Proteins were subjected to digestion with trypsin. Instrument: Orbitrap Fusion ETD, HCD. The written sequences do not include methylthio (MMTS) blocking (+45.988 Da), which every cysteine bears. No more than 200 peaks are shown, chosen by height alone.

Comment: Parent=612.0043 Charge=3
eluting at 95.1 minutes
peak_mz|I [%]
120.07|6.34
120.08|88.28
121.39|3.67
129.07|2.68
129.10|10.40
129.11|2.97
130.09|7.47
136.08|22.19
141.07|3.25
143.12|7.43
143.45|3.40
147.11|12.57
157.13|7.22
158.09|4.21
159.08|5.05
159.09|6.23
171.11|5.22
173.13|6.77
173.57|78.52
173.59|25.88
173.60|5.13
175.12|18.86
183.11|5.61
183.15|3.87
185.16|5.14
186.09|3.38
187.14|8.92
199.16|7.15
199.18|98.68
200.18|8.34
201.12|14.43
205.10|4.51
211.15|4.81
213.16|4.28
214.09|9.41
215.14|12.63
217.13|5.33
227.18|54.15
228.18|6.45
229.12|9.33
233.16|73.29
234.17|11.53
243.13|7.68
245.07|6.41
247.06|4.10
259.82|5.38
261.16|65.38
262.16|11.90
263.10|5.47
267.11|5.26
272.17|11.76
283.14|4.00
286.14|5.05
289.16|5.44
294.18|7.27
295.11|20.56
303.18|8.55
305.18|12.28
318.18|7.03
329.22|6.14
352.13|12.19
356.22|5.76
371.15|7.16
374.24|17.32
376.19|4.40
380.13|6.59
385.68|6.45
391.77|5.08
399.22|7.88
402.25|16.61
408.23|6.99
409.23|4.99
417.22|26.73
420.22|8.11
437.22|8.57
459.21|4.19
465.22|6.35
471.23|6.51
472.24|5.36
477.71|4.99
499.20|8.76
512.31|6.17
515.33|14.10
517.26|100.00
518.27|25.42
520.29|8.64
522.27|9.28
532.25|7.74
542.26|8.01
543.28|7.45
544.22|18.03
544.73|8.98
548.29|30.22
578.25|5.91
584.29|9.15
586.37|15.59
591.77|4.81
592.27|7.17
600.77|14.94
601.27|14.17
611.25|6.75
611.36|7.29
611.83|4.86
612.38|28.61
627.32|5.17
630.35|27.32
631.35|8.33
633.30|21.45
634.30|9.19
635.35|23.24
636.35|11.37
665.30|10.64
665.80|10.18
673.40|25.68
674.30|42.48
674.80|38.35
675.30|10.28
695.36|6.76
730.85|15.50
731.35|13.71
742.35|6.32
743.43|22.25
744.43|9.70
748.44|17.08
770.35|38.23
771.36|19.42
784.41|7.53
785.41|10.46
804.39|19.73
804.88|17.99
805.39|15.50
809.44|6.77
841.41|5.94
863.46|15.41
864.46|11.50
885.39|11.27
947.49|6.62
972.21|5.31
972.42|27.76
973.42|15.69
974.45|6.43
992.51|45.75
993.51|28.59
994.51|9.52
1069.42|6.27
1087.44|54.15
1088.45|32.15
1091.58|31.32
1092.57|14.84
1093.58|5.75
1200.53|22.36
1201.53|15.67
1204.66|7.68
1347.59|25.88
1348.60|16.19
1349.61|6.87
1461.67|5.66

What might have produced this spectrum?
N(+0.98)GVIHLIDEVLIPDSAK
Match probability: 0.98
Runners-up: nothing close

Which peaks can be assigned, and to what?
517.26 y5; 992.51 b9; 1091.58 b10; 993.51 b9 isotope; 630.35 y6; 518.27 y5 isotope; 635.35 b6; 743.43 y7; 748.44 b7; 863.46 b8; 201.12 y2-17; 147.11 y1; 305.18 y3; 864.46 b8 isotope; 636.35 b6 isotope; 129.10 y1-18; 744.43 y7 isotope; 994.51 b9 2nd isotope; 522.27 b5; 631.35 y6 isotope; 1204.66 b11; 130.09 y1-17; 371.15 int. PDSA; 318.18 b6(2+)